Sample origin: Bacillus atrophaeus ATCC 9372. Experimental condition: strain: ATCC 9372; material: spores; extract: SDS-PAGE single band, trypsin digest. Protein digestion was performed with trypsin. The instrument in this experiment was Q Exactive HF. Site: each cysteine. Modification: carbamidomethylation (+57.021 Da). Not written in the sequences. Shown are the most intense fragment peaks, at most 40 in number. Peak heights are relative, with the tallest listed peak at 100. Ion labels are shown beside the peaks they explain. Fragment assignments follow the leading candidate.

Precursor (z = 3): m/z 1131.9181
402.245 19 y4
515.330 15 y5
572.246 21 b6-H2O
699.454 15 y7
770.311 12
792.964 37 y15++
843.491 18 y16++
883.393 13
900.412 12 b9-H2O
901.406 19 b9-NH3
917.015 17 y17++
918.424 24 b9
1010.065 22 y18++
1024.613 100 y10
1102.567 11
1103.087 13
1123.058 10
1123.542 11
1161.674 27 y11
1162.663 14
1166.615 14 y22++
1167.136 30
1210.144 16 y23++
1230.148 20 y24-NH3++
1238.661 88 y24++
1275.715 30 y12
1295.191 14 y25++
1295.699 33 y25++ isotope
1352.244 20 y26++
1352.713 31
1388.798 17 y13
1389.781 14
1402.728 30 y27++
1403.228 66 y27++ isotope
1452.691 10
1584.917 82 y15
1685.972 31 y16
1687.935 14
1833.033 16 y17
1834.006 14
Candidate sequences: {"GASCTITNIGSAGGQWFTPVINHPEVAILGIGR": "99%"}
Modified residues: only the fixed ones
Monoisotopic mass: 3392.7299 Da
Mass error: +0.7 ppm
Cleavages seen: 17 of 32
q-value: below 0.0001
Protein match: Dihydrolipoamide acetyltransferase component of pyruvate dehydrogenase complex (BATR1942_05070, A0ABM5LW19)
Location: 357-389
Stretches of unproven order: G1-I6, A12-Q15, P19-V20, P24-V26, A27-I28, G30-R33